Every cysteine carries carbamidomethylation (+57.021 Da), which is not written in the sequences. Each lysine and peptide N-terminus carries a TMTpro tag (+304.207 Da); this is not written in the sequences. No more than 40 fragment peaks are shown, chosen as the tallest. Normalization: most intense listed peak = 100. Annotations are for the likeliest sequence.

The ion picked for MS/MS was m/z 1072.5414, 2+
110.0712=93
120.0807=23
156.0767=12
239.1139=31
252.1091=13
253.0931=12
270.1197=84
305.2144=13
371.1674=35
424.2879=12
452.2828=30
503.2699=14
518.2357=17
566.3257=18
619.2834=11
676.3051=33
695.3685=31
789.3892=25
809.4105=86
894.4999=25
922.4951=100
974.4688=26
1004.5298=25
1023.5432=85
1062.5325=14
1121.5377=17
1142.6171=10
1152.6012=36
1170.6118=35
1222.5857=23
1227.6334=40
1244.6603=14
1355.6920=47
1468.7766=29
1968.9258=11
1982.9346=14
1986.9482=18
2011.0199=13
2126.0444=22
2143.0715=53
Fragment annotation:
m/z 110.0712: imm(H)
m/z 120.0807: imm(F)
m/z 239.1139: internal-TH
m/z 252.1091: y_2-H2O
m/z 253.0931: y_2-NH3
m/z 270.1197: y_2
m/z 305.2144: whole tag
m/z 371.1674: y_3
m/z 424.2879: a_1
m/z 452.2828: b_1
m/z 518.2357: y_4
m/z 566.3257: b_2
m/z 619.2834: y_5
m/z 676.3051: y_6
m/z 695.3685: b_3
m/z 789.3892: y_7
m/z 809.4105: b_4
m/z 894.4999: a_5
m/z 922.4951: b_5
m/z 974.4688: y_9
m/z 1023.5432: b_6
m/z 1121.5377: y_10
m/z 1142.6171: a_7
m/z 1152.6012: b_7-H2O
m/z 1170.6118: b_7
m/z 1222.5857: y_11
m/z 1227.6334: b_8
m/z 1355.6920: b_9
m/z 1468.7766: b_10
Likeliest peptide: FNENITFGQLGTFTHN 99%
PTMs: only the fixed ones; Molecular formula: C91[13C]7H143N23[15N]2O29; Theoretical neutral mass: 2143.0659 Da; Precursor error: +1.1 ppm; Share of listed intensity explained: 83%; Protein match: SBF1/SBF2 domain-containing protein (6430548M08Rikl, A6IZL7); Residues: 350-365; Protein's organism: Rattus norvegicus; Cleavage: one end was not made by the enzyme

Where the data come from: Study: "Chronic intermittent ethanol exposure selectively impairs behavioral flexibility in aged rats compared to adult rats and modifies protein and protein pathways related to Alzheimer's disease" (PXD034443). Source species: Rattus norvegicus. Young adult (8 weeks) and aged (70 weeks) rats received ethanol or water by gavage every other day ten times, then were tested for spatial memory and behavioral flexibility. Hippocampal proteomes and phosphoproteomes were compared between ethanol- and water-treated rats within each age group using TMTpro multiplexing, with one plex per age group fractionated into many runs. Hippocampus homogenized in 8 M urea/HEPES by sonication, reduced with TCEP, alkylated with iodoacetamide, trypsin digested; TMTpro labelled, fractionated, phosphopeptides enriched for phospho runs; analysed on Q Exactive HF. Sample details: material: hippocampus; time: aged (70 weeks old at start); tmt mix: ethanol gavage and water gavage rats; fraction: 7. The protease used was trypsin. Data acquired on Q Exactive HF.